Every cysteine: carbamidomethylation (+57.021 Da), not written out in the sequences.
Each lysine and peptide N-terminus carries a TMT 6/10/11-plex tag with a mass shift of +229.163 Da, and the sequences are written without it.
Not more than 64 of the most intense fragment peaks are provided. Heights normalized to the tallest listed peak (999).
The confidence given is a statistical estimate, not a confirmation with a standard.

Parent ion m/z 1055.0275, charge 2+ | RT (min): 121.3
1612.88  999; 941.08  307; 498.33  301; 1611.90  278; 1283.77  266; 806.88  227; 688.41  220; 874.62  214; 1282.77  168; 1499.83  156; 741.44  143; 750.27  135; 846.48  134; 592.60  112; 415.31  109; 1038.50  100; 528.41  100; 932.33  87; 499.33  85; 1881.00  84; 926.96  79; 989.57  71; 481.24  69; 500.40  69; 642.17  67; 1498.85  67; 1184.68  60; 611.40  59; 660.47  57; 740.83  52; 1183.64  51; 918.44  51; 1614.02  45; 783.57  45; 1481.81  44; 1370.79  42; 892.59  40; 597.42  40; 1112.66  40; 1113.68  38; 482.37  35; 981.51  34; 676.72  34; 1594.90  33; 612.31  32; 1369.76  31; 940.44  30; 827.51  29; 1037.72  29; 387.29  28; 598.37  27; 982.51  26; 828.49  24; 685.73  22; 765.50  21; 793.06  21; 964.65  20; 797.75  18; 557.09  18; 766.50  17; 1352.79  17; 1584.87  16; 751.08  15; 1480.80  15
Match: HGLEVSEMAVSELPGNPN
Probability correct: 99%
Other possibilities: none in contention
PTMs: only the fixed ones | Chemical formula: C87[13C]4H146N23[15N]O31S | Calculated mass: 2108.0411 Da | Error: -0.3 ppm | Explained intensity: 35% | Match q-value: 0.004 | Species: Homo sapiens | Measured neutral mass: 2108.040 Da | Residues the ladder does not order: H1-V5, S6-E7, P14-N18
Explained peaks:
* 498.33 = y5
* 611.40 = y6
* 827.51 = y8
* 765.50 = b5
* 981.51 = b7
* 1112.66 = b8
* 1183.64 = b9
* 592.60 = b9(2+)
* 1282.77 = b10
* 1369.76 = b11
* 1498.85 = b12
* 750.27 = b12(2+)
* 1611.90 = b13
* 806.88 = b13(2+)
* 481.24 = y5-NH3
* 1480.80 = b12-H2O
* 1481.81 = b12-NH3
* 1594.90 = b13-NH3
* 874.62 = b15-H2O(2+)
* 499.33 = y5 iso1
* 982.51 = b7 iso1

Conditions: The specimen is from Homo sapiens. The sample: run type: fraction series; strain: Jurkat; material: cells; health: T-cell acute lymphoblastic leukemia cell line; time: 4 hours; tmt channels: vehicle (DMSO) x3, ALV1 1 µM, ALV2 1 µM; fraction: 15. Protease used: trypsin. Recorded with CID fragmentation (instrument: Orbitrap Fusion Lumos). Fragments were measured at unit resolution, so match them within 0.5 m/z.